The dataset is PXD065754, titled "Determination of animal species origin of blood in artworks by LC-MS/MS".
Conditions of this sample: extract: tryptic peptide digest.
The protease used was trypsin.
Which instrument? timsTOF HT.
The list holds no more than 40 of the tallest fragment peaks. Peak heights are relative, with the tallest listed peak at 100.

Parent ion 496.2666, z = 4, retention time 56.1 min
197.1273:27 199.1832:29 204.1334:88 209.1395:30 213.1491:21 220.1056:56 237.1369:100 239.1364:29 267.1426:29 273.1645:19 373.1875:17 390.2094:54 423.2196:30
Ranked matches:
1) VHWSAEEKQLITGLWGK, 55%
Explained peaks:
ion	m/z
y2	204.1334
y3	390.2094
b2	237.1369
b3	423.2196
y3-NH3	373.1875
a2	209.1395